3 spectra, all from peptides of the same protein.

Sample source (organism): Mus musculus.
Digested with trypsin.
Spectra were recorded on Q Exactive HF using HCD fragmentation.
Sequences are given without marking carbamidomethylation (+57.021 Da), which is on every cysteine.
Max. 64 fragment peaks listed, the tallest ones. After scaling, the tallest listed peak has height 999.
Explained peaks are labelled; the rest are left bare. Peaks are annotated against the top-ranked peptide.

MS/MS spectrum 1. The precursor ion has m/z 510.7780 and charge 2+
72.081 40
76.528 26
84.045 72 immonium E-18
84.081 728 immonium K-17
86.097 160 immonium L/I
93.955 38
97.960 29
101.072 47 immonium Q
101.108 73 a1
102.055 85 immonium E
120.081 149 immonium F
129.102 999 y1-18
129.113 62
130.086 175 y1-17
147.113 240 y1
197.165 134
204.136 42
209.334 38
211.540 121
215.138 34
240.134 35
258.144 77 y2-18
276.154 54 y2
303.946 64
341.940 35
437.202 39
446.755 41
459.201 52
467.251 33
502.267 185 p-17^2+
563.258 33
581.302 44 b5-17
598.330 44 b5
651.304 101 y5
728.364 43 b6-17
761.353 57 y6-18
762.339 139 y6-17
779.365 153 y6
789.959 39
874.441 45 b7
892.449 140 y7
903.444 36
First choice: KIQNNFEK
Probability: 0.99
Could also be: -

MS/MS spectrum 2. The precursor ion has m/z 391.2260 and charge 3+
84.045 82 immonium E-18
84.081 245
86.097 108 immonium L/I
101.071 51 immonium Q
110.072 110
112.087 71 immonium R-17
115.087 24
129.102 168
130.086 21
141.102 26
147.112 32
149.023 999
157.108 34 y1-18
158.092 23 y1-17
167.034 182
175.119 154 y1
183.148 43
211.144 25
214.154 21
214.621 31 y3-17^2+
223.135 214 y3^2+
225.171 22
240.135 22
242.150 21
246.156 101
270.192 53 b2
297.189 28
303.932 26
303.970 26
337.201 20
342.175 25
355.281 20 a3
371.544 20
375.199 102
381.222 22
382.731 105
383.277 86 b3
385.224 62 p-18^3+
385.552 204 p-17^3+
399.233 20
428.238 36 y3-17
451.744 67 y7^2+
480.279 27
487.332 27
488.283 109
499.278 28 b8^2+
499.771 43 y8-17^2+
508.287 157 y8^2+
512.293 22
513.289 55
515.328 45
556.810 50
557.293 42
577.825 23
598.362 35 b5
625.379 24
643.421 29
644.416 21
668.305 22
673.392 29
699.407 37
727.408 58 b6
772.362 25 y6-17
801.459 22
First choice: RLLSQENRR
Probability: 0.99
Could also be: -

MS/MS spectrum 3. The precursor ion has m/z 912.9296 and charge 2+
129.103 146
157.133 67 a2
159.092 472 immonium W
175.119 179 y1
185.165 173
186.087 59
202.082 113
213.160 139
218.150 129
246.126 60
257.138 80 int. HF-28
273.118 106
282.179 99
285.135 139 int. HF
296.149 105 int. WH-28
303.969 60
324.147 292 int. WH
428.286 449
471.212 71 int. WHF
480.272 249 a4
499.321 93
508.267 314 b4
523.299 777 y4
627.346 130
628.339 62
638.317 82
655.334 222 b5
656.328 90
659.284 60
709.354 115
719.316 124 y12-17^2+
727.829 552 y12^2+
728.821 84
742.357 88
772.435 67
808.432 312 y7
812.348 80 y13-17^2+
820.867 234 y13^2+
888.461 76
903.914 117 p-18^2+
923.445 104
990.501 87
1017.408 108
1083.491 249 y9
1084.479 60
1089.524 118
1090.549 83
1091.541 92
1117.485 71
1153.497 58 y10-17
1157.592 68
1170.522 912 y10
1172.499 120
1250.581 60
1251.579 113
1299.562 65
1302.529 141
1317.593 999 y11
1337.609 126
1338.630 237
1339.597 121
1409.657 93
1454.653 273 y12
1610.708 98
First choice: ALWHFSCDVADGKYR
Probability: 0.99
Could also be: -

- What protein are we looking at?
  Glycogen debranching enzyme (Agl, F8VPN4).